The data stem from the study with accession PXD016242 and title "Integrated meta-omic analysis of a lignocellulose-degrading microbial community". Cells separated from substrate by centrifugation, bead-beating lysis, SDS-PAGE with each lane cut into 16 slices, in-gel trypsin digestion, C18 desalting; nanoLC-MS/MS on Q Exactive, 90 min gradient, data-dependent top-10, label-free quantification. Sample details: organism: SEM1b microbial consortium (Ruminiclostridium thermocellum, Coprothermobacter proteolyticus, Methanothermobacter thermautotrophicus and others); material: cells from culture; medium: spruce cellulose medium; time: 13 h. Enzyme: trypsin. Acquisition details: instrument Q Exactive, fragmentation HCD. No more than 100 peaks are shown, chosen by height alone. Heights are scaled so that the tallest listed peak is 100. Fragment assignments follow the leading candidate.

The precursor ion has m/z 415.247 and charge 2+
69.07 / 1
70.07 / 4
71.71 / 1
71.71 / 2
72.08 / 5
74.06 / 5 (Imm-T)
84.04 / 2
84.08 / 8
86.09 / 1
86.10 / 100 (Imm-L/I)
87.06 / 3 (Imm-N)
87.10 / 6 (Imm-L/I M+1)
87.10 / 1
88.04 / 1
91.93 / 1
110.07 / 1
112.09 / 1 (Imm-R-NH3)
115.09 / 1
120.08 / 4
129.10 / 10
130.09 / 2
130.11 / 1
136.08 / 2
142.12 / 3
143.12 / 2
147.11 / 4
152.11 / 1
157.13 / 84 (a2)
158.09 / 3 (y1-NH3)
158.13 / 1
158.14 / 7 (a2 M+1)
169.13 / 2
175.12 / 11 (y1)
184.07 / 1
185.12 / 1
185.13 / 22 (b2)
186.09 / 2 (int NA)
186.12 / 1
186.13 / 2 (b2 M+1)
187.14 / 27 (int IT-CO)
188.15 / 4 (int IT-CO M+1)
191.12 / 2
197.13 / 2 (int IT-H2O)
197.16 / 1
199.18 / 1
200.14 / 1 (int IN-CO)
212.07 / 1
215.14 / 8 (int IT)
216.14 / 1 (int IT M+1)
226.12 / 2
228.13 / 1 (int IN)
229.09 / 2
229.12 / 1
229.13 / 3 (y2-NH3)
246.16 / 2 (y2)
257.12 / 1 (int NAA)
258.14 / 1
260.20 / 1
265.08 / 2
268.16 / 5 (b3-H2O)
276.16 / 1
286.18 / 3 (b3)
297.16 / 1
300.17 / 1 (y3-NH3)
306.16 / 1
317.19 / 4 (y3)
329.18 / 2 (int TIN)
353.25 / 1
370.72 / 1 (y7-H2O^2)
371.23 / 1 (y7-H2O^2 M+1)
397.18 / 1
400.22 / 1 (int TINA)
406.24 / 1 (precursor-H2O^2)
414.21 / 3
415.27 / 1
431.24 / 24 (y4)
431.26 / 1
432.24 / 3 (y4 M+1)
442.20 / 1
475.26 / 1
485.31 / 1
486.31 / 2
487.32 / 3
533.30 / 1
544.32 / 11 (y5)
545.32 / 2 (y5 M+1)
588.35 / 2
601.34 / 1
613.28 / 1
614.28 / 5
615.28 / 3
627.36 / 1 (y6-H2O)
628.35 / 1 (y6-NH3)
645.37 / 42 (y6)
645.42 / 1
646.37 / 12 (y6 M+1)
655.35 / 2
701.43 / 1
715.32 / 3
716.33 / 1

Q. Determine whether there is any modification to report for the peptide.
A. The answer is no.

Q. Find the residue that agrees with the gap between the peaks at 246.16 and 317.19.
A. gap=71.03; residue=alanine (A); residue mass=71.04

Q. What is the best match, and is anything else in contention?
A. AITINAAR
Posterior probability: 0.99

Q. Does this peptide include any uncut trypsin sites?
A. No, none.

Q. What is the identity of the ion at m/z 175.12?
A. The ion observed at m/z 175.12 is y1. It represents the last residue (R), charge 1+.

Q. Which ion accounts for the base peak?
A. m/z 86.10 = Imm-L/I; the immonium ion of leucine or isoleucine.

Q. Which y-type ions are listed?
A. y1, y2, y3, y4, y5 and y6.